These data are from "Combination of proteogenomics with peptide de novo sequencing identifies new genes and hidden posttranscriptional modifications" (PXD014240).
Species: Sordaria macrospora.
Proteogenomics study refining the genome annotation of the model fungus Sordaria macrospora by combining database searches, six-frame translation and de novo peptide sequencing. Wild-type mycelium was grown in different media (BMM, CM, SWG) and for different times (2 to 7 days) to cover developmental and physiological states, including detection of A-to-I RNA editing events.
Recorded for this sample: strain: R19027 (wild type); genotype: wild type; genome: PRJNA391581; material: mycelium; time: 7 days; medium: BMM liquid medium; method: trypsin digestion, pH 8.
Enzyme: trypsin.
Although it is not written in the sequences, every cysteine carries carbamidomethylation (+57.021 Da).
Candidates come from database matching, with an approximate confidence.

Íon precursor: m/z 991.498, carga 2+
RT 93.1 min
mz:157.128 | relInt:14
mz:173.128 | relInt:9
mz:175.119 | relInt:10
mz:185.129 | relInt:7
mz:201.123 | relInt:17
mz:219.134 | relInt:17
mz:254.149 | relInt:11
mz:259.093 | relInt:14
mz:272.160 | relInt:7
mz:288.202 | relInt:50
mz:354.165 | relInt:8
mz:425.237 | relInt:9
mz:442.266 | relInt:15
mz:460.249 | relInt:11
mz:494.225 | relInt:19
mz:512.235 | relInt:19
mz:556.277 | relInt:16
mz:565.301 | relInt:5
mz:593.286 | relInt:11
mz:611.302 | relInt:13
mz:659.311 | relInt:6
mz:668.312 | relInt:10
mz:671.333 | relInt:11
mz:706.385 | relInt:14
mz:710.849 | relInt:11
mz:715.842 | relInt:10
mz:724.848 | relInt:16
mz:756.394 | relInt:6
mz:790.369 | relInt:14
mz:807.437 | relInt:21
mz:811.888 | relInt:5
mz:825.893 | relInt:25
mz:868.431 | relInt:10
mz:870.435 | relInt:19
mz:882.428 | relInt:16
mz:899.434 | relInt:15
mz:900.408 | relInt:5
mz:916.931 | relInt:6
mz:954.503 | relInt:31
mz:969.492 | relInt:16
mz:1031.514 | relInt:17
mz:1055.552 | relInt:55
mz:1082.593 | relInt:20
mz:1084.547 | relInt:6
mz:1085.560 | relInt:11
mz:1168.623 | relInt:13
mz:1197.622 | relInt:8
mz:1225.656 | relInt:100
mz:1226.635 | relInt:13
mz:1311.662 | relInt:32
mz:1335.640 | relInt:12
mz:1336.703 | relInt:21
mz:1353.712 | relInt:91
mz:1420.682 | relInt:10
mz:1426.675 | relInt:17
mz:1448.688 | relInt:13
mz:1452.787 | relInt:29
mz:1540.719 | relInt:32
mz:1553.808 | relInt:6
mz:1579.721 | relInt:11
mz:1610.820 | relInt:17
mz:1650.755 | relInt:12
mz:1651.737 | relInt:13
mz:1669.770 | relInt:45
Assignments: no assignments
Peptide call: unknown
Observed mass: 1980.981 Da